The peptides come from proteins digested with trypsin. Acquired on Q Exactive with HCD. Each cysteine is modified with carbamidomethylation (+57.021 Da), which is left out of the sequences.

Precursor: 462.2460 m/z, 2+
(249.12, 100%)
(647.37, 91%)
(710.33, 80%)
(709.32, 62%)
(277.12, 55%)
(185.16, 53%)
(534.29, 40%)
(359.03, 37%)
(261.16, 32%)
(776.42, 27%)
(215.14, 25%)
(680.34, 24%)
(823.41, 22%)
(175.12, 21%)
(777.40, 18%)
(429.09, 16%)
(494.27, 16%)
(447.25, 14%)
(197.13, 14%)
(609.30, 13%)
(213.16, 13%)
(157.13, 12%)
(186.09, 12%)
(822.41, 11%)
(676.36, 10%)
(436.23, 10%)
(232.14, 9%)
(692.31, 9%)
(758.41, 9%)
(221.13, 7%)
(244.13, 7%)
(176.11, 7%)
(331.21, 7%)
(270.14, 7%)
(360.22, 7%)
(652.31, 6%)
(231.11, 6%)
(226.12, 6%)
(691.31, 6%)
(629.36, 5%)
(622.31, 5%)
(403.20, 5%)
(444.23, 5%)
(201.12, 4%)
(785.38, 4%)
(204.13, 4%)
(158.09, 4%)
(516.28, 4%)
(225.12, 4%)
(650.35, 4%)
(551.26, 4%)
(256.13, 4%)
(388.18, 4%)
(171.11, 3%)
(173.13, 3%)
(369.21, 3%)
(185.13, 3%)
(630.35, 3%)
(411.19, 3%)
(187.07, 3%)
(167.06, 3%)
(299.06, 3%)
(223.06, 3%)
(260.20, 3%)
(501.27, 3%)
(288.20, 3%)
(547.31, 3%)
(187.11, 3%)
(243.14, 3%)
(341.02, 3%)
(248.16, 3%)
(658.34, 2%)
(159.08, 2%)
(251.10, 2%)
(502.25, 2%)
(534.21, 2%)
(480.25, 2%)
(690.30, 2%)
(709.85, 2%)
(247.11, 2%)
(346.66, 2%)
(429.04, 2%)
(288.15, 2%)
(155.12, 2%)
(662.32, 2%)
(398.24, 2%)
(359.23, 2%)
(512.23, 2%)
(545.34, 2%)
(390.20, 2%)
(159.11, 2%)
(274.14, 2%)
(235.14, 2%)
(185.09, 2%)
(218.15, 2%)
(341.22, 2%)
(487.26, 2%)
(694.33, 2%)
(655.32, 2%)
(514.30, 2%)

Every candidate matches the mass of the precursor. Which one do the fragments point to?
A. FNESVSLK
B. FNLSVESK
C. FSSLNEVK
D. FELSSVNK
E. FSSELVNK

D fits best.

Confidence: 99%
Peaks accounted for:
m/z 249.12: a2
m/z 647.37: y6
m/z 277.12: b2
m/z 534.29: y5
m/z 261.16: y2
m/z 776.42: y7
m/z 447.25: y4
m/z 758.41: y7-H2O
m/z 244.13: y2-NH3
m/z 270.14: int LSS-H2O
m/z 360.22: y3
m/z 629.36: y6-H2O
m/z 516.28: y5-H2O
m/z 256.13: int SSV-H2O
m/z 388.18: int SSVN
m/z 630.35: y6-NH3
m/z 288.15: int LSS
m/z 390.20: b3
m/z 274.14: int SSV